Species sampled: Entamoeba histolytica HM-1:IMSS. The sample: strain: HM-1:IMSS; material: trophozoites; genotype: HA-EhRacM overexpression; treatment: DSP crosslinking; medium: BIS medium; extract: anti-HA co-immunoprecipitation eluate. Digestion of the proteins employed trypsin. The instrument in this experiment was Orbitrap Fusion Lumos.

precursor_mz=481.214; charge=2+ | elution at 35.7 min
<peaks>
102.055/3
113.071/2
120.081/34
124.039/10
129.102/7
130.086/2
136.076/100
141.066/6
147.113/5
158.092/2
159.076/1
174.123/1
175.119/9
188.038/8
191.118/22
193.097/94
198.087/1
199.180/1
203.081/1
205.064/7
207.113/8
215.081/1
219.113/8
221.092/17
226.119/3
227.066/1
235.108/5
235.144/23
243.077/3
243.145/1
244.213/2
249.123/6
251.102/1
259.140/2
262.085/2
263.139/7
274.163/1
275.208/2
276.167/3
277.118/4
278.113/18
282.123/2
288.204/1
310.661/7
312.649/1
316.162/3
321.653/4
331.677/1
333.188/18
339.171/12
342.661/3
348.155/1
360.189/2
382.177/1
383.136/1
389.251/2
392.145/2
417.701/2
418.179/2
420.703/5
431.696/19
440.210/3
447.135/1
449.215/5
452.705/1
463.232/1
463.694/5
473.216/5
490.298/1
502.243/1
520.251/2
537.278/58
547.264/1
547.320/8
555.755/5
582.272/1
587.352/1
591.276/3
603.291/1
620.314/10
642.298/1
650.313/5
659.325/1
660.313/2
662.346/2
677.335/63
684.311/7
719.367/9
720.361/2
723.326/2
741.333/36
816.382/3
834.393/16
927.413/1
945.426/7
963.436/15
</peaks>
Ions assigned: 175.12 = y1 +R | 276.17 = y2 +T | 333.19 = y3 +G | 537.28 = y5 +GF | 684.31 = y6 +M(ox) | 342.66 = y6^2 | 741.33 = y7 +G | 452.71 = y8^2 +Y | 221.09 = b2 +GY | 278.11 = b3 +G | 158.09 = y1-NH3 | 259.14 = y2-NH3 | 316.16 = y3-NH3 | 463.23 = y4-NH3 | 520.25 = y5-NH3 | 620.31 = y6-CH4SO | 310.66 = y6-CH4SO^2 | 677.34 = y7-CH4SO | 723.33 = y7-H2O | 420.70 = y8-CH4SO^2 | 203.08 = b2-H2O | 193.10 = a2 | 449.22 = prec-CH4SO^2 | 141.07 = internal GT-H2O | 159.08 = internal GT | 205.06 = internal GM(ox) | 262.09 = internal GM(ox)G | 120.08 = Imm-F | 136.08 = Imm-Y
Peptide candidates:
1. GYGM(ox)GFGTR (prob. 99%)
Molecular formula: C41H60N12O13S | Explained intensity: 64% | Neutral mass: 960.413 Da | Order taken from the database: G5-F6
Probable second peptide in the scan: VYAFEDGDGTNKK (3+, m/z 481.90): 147.11 = y1 | 263.14 = b2 | 275.21 = y2 | 389.25 = y3 | 490.30 = y4 | 547.32 = y5 | 662.35 = y6 | 719.37 = y7 | 834.39 = y8 | 963.44 = y9